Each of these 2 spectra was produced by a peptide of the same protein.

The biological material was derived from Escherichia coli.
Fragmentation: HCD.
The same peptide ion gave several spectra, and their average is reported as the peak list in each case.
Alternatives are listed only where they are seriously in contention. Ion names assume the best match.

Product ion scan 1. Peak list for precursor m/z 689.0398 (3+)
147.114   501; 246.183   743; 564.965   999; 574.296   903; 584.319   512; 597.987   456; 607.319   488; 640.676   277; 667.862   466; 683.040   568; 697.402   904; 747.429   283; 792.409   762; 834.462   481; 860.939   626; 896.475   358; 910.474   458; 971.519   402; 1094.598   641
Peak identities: 147.114 = y_1, 246.183 = y_2, 747.429 = y_6, 834.462 = y_7, 971.519 = y_8, 584.319 = b_5, 697.402 = b_6, 1094.598 = b_11, 792.409 = b_15++, 860.939 = b_16++, 910.474 = b_17++, 683.040 = prec-H2O+++
Peptide: RNLAELPASAAHSHQHVVK - 0.99

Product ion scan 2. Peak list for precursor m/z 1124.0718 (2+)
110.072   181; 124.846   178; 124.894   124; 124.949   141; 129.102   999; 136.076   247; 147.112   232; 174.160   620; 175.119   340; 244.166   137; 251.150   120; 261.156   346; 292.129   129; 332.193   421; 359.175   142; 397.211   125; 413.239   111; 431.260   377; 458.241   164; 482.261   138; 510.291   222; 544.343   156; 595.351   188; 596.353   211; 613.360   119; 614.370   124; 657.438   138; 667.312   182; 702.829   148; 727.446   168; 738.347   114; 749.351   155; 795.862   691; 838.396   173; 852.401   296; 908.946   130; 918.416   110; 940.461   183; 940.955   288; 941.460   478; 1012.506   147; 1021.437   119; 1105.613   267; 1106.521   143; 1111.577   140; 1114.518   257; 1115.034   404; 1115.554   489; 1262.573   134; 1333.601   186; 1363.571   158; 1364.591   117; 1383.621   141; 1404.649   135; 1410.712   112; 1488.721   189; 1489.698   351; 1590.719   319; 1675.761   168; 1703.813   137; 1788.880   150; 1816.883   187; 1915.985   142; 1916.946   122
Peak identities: 147.112 = y_1, 261.156 = y_2, 332.193 = y_3, 431.260 = y_4, 544.343 = y_5, 657.438 = y_6, 1021.437 = b_9, 1262.573 = b_11, 1333.601 = b_12, 667.312 = b_12++, 1404.649 = b_13, 702.829 = b_13++, 738.347 = b_14++, 1590.719 = b_15, 795.862 = b_15++, 1703.813 = b_16, 852.401 = b_16++, 1816.883 = b_17, 908.946 = b_17++, 129.102 = y_1-H2O, 1788.880 = a_17, 1115.554 = prec-NH3++, 413.239 = internal ADII
Peptide: SASNENFRDQLAAADIIVANK - 0.99

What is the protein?
Zinc chaperone YeiR (yeiR, P33030).

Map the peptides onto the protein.
SASNENFRDQLAAADIIVANK (133-153), RNLAELPASAAHSHQHVVK (196-214).

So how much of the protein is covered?
The sequence coverage is 40 of 328 residues, equal to 12%.